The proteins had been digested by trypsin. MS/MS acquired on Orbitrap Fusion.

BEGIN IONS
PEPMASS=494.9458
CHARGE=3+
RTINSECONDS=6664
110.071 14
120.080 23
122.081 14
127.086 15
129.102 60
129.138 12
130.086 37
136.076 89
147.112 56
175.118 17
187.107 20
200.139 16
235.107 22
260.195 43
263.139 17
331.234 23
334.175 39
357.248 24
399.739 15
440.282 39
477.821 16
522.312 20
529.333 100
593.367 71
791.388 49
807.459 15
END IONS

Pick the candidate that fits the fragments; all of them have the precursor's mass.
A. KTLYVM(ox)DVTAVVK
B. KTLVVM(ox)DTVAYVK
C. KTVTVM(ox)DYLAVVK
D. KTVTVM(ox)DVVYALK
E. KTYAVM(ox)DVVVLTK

KTVTVM(ox)DVVYALK, listed as D.

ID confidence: 99%
Fragment assignments:
529.333	b5
136.076	Y immonium
593.367	y5
129.102	y1-18
147.112	y1
791.388	b7
260.195	y2
334.175	internal VYA
130.086	y1-17
331.234	y3
235.107	internal YA
263.139	internal VY
807.459	y7